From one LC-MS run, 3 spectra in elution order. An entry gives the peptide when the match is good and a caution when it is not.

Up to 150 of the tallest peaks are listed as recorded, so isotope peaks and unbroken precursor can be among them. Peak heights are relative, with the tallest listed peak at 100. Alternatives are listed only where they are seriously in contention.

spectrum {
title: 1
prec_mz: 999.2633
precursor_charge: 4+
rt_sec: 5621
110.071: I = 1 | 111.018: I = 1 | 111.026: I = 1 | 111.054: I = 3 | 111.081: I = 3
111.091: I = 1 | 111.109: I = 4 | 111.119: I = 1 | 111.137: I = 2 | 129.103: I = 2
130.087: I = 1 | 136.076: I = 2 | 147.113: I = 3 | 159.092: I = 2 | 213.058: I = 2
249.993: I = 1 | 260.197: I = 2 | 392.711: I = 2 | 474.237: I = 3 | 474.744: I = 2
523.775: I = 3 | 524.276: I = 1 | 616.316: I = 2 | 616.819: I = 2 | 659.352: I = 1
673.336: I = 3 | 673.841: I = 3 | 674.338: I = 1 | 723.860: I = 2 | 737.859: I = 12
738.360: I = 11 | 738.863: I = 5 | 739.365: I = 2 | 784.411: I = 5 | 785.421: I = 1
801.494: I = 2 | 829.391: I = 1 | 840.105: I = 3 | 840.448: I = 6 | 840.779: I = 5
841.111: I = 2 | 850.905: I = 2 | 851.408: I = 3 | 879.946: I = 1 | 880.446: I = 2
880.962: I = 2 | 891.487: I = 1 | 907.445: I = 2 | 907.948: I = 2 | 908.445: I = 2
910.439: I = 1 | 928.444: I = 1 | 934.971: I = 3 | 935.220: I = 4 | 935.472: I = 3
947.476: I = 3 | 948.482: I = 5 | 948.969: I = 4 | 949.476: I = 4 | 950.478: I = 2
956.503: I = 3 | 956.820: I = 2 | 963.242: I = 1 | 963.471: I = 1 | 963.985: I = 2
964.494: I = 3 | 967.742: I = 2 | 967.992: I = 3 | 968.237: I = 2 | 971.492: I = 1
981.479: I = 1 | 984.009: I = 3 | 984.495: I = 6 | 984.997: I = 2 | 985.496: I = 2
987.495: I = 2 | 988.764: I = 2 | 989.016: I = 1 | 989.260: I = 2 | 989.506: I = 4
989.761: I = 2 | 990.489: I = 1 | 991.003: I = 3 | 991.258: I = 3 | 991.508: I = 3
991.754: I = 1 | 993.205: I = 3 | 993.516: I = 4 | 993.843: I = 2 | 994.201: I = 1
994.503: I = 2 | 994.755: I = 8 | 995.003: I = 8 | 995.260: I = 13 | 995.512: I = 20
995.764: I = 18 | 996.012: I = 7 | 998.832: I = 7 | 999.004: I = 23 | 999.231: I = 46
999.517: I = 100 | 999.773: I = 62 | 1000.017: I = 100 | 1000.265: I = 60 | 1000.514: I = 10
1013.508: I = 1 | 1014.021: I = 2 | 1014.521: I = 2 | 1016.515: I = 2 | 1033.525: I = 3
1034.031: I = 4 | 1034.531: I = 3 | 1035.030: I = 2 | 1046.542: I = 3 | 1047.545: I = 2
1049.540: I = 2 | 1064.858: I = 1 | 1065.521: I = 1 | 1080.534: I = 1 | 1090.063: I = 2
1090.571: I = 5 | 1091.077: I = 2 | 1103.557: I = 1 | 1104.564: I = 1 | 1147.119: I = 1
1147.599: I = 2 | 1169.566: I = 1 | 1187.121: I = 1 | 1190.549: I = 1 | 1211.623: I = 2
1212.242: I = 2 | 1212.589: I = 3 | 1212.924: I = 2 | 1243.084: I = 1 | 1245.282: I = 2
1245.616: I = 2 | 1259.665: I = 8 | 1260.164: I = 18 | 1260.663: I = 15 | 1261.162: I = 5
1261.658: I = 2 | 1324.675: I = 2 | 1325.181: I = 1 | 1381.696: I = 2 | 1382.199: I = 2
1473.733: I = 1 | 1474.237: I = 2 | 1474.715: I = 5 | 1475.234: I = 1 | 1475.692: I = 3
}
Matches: {"YVDRIHYVGQNEPELLVAHAYTRYMGDLSGGQVLK selected as M+2": "confident"}
Bonds covered: 17 of 34
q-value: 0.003
Species: Mus musculus
Order not fixed by the main ion series: Y1-H6, P13-E14, A20-Y24, M25-D27, L28-V33
Annotation: 110.071 is immonium H; 129.103 is y1-H2O; 130.087 is y1-NH3; 136.076 is immonium Y; 147.113 is y1; 260.197 is y2; 392.711 is b6^2+; 474.237 is b7^2+; 523.775 is b8^2+; 524.276 is b8^2+ iso1; 616.316 is b10^2+; 616.819 is b10^2+ iso1; 673.336 is b11^2+; 673.841 is b11^2+ iso1; 674.338 is b11^2+ iso2; 737.859 is b12^2+; 738.360 is b12^2+ iso1; 738.863 is b12^2+ iso2; 739.365 is b12^2+ iso3; 784.411 is b6; 785.421 is b6 iso1; 801.494 is y8; 840.105 is y23^3+; 850.905 is b14^2+; 851.408 is b14^2+ iso1; 879.946 is y16^2+; 880.446 is y16^2+ iso1; 907.445 is b15^2+; 907.948 is b15^2+ iso1; 908.445 is b15^2+ iso2; 947.476 is b7; 948.482 is y17^2+; 956.503 is y10-NH3; 963.471 is b24^3+; 963.985 is b16^2+; 964.494 is b16^2+ iso1; 984.009 is y18^2+; 994.503 is p-NH3^4+; 994.755 is p-NH3^4+ iso1; 995.003 is p-NH3^4+ iso2; 995.260 is p-NH3^4+ iso3; 1013.508 is b17^2+; 1033.525 is y19^2+; 1034.031 is y19^2+ iso1; 1034.531 is y19^2+ iso2; 1035.030 is y19^2+ iso3; 1046.542 is b8; 1047.545 is b8 iso1; 1090.063 is y20^2+; 1090.571 is y20^2+ iso1; 1091.077 is y20^2+ iso2; 1103.557 is b9; 1104.564 is b9 iso1; 1259.665 is y23^2+; 1260.164 is y23^2+ iso1; 1260.663 is y23^2+ iso2; 1261.162 is y23^2+ iso3; 1473.733 is y27^2+; 1474.237 is y27^2+ iso1; 1474.715 is b12

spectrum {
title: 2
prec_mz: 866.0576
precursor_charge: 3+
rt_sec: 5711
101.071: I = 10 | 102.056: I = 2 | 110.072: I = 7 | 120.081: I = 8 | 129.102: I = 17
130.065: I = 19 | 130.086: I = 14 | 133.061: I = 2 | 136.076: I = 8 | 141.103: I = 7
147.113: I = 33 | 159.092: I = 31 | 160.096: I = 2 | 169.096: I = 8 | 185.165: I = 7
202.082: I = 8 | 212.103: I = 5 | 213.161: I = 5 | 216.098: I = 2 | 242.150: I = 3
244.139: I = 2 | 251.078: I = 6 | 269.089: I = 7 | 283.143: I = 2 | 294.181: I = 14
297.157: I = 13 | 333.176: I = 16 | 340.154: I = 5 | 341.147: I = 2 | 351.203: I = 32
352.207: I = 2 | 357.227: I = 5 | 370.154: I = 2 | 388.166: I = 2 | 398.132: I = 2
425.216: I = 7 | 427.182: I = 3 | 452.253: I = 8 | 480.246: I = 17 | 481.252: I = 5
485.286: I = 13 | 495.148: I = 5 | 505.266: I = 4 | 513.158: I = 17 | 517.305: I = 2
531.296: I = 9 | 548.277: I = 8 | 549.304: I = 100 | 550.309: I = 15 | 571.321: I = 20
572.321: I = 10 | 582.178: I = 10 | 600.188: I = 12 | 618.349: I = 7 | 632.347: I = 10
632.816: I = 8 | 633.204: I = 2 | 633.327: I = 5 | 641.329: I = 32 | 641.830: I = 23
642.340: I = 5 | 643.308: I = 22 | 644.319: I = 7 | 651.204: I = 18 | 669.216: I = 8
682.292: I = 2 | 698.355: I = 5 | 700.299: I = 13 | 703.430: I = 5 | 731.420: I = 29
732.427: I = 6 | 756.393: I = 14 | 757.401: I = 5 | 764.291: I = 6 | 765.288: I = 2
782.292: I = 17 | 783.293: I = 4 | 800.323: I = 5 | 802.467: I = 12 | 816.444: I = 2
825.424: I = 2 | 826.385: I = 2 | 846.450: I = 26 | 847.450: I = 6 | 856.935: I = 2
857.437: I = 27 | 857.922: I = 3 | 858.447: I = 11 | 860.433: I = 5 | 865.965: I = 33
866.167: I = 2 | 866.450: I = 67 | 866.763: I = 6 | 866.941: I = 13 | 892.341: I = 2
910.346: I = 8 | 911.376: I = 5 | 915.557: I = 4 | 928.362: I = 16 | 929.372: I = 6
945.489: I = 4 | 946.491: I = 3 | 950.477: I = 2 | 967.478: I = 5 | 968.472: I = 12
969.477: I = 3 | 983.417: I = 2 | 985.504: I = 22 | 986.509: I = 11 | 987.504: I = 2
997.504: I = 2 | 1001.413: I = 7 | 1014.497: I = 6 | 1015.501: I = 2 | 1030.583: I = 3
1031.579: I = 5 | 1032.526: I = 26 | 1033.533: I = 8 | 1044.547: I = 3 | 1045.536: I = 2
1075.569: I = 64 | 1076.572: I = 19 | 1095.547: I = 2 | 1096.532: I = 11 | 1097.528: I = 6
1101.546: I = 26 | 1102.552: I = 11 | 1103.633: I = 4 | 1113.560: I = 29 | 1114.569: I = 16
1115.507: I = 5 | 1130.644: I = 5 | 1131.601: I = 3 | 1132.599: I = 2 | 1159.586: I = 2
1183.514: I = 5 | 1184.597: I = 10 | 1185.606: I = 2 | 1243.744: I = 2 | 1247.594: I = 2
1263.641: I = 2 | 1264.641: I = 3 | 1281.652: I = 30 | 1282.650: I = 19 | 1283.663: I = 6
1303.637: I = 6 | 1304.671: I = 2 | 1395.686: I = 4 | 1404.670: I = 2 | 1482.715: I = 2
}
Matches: {"DH(+15.99)EDSSLQWSNPAQQTLYFGEK": "leaning"}
Annotation: 101.071 is immonium Q; 102.056 is immonium E; 110.072 is immonium H; 120.081 is immonium F; 129.102 is y1-H2O; 130.086 is y1-NH3; 136.076 is immonium Y; 141.103 is internal-PA-CO; 147.113 is y1; 159.092 is immonium W; 160.096 is immonium W iso1; 169.096 is internal-PA; 202.082 is internal-SN; 212.103 is internal-NP; 242.150 is internal-LQ; 251.078 is b2-H2O; 269.089 is b2; 283.143 is internal-NPA; 297.157 is internal-PAQ; 333.176 is y3; 398.132 is b3; 425.216 is internal-PAQQ; 480.246 is y4; 481.252 is y4 iso1; 495.148 is b4-H2O; 513.158 is b4; 548.277 is y9-H2O^2+; 582.178 is b5-H2O; 600.188 is b5; 632.816 is y11-NH3^2+; 641.329 is y11^2+; 641.830 is y11^2+ iso1; 643.308 is y5; 669.216 is b6-H2O; 698.355 is y12^2+; 756.393 is y6; 757.401 is y6 iso1; 782.292 is b7-H2O; 783.293 is b7-H2O iso1; 826.385 is y14-NH3^2+; 857.437 is y7; 858.447 is y7 iso1; 910.346 is b8-H2O; 928.362 is b8; 929.372 is b8 iso1; 967.478 is y8-H2O; 968.472 is y8-NH3; 969.477 is y8-NH3 iso1; 985.504 is y8; 986.509 is y8 iso1; 987.504 is y8 iso2; 1095.547 is y9-H2O; 1096.532 is y9-NH3; 1097.528 is y9-NH3 iso1; 1113.560 is y9; 1114.569 is y9 iso1; 1184.597 is y10; 1185.606 is y10 iso1; 1263.641 is y11-H2O; 1264.641 is y11-NH3; 1281.652 is y11; 1282.650 is y11 iso1; 1283.663 is y11 iso2; 1395.686 is y12; 1482.715 is y13

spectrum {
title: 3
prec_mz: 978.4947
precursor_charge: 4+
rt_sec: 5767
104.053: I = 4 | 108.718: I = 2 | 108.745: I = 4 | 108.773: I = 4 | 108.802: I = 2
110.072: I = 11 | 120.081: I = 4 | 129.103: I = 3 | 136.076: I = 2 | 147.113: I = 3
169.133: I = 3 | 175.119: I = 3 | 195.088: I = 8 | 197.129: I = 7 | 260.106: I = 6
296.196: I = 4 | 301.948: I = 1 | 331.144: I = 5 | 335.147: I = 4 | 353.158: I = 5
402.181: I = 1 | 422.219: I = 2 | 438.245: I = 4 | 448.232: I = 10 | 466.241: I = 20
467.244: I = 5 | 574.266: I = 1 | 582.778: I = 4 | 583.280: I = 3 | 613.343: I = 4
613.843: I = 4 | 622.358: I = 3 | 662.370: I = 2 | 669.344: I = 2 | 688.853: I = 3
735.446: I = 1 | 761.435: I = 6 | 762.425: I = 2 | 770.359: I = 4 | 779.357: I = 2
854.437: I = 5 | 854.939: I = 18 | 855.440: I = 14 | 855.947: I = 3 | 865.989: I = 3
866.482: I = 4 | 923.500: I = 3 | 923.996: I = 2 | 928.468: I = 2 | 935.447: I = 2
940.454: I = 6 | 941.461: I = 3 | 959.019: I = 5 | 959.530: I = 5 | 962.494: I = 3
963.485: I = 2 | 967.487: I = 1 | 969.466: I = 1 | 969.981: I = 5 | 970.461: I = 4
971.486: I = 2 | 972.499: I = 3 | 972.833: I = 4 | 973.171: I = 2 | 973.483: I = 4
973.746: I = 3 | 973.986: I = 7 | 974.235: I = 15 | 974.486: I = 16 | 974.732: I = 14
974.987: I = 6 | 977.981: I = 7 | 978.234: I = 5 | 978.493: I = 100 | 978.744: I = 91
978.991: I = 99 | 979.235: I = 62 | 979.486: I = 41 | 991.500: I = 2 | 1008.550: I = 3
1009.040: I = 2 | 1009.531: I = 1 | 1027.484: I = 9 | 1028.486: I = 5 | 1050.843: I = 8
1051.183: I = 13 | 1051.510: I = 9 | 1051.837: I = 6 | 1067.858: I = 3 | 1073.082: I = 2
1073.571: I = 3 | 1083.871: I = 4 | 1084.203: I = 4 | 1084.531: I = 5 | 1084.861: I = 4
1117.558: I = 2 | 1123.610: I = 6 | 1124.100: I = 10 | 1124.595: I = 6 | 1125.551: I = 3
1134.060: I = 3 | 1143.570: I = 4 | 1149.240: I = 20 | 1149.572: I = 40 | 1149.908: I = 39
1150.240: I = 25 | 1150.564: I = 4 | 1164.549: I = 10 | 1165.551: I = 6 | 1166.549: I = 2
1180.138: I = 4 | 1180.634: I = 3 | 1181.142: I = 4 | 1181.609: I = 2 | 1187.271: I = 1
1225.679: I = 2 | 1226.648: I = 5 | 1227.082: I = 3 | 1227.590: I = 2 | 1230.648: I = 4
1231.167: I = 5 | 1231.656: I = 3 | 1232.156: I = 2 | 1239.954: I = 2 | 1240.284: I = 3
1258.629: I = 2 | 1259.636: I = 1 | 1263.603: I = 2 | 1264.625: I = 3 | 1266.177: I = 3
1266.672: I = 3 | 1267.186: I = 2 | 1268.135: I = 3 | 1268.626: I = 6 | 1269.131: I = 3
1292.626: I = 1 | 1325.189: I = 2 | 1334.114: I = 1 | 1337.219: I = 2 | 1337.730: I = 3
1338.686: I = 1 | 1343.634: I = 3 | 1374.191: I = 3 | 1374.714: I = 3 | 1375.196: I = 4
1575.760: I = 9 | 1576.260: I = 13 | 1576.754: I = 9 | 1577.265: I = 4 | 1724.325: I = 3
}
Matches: {"HGGTIPVVPTAEFQDRISGASEK(+42.01)DIVHSGLAYTMER": "doubtful"}
Annotation: 104.053 is immonium M; 110.072 is immonium H; 120.081 is immonium F; 136.076 is immonium Y; 169.133 is internal-PV-CO; 175.119 is y1; 195.088 is b2; 197.129 is internal-PV; 296.196 is internal-PVV; 335.147 is b4-H2O; 353.158 is b4; 438.245 is a5; 448.232 is b5-H2O; 466.241 is b5; 467.244 is b5 iso1; 574.266 is y10-NH3^2+; 582.778 is y10^2+; 583.280 is y10^2+ iso1; 662.370 is b7; 688.853 is y12^2+; 761.435 is b8; 770.359 is y6; 940.454 is y8; 941.461 is y8 iso1; 973.483 is b19-NH3^2+; 973.986 is p-H2O^4+; 974.235 is p-NH3^4+; 974.486 is p-NH3^4+ iso1; 974.732 is p-NH3^4+ iso2; 974.987 is p-NH3^4+ iso3; 978.493 is p^4+; 978.744 is p^4+ iso1; 978.991 is p^4+ iso2; 979.235 is p^4+ iso3; 1027.484 is y9; 1028.486 is y9 iso1; 1050.843 is y28^3+; 1051.183 is y28^3+ iso1; 1051.510 is y28^3+ iso2; 1051.837 is y28^3+ iso3; 1083.871 is y29^3+; 1084.203 is y29^3+ iso1; 1084.531 is y29^3+ iso2; 1084.861 is y29^3+ iso3; 1125.551 is b22^2+; 1149.240 is y31^3+; 1149.572 is y31^3+ iso1; 1149.908 is y31^3+ iso2; 1150.240 is y31^3+ iso3; 1164.549 is y10; 1165.551 is y10 iso1; 1166.549 is y10 iso2; 1181.609 is y21^2+; 1258.629 is y35^3+; 1263.603 is y11; 1268.135 is b24^2+; 1268.626 is b24^2+ iso1; 1269.131 is b24^2+ iso2; 1374.191 is b26^2+; 1575.760 is y28^2+; 1576.260 is y28^2+ iso1; 1576.754 is y28^2+ iso2; 1577.265 is y28^2+ iso3

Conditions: Organism: Mus musculus. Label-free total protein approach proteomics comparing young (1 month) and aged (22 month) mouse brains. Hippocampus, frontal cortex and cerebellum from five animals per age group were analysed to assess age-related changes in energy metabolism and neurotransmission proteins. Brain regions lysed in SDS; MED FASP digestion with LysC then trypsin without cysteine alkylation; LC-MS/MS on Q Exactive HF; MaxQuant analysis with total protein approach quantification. The digest was prepared with trypsin. Spectra were recorded on Q Exactive HF using HCD fragmentation.